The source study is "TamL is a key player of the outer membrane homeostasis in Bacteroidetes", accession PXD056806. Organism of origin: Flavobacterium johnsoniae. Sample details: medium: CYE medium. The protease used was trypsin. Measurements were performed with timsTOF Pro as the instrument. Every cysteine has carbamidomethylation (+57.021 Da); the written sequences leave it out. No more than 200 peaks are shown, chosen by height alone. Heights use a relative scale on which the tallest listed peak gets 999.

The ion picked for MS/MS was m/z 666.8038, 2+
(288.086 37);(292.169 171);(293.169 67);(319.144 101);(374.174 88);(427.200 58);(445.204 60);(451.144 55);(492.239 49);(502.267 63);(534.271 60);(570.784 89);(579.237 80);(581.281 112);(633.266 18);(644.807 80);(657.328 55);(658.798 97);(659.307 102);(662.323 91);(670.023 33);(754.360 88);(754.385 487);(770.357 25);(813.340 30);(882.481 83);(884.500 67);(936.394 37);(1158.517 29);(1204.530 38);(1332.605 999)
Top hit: N[+0.9840]GDYKPFEAYK, low, 45%
Precursor neutral mass: 1331.593 Da
Fragment annotation:
657.328: y5
754.385: y6
882.481: y7
288.086: b3
451.144: b4
579.237: b5
292.169: y2-H2O
374.174: int PFE
502.267: int KPFE